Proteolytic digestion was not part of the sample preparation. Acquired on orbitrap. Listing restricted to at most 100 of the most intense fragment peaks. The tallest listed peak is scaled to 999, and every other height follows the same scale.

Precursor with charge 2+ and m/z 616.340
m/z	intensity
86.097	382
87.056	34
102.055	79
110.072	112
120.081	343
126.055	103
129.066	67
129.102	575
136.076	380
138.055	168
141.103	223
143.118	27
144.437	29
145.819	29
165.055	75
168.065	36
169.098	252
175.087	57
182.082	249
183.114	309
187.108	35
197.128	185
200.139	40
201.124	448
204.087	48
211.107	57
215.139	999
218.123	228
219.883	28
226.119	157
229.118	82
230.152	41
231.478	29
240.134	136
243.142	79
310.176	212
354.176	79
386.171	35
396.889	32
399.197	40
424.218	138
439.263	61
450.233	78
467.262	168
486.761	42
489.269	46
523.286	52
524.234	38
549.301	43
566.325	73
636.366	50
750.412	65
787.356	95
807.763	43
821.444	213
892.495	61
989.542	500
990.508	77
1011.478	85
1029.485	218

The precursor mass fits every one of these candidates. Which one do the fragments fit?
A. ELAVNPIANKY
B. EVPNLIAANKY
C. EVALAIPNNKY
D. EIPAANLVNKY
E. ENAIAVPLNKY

D, peptide EIPAANLVNKY. Matched fragment ions of the b and y series: 4 for A, 4 for B, 4 for C, 9 for D and 3 for E.

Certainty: 0.99
Interpreted peaks: Imm-L/I = 86.097 | Imm-N = 87.056 | a1 = 102.055 | Imm-Y = 136.076 | y1 = 182.082 | a2 = 215.139 | internal PAA = 240.134 | y2 = 310.176 | internal PAAN = 354.176 | y3 = 424.218 | internal PAANL = 467.262 | y9-NH3²⁺ = 486.761 | y4 = 523.286 | internal PAANLV = 566.325 | y5 = 636.366 | y6 = 750.412 | y7 = 821.444 | y8 = 892.495 | y9 = 989.542